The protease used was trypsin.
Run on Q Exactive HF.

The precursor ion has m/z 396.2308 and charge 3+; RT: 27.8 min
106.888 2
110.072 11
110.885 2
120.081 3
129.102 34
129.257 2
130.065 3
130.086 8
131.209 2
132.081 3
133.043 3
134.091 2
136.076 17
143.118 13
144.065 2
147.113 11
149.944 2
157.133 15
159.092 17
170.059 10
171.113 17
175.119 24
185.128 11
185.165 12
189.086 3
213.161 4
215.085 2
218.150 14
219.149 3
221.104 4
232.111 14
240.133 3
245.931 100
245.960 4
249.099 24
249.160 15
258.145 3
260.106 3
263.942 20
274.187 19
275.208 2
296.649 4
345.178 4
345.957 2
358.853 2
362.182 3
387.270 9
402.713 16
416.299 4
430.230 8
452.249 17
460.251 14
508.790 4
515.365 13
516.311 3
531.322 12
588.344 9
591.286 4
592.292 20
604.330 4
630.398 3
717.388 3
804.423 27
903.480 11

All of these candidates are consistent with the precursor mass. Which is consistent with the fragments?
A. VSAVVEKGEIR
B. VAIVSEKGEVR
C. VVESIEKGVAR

Answer: B
Matched b and y ion counts: 2 for A, 11 for B and 1 for C.

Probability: 0.99
Peak assignments:
y7 804.423
y1 175.119
y2 274.187
y8++ 452.249
b2 171.113
y7++ 402.713
y4 460.251
a2 143.118
y8 903.480
y5 588.344
int(SEK) 345.178
y9++ 508.790
y6 717.388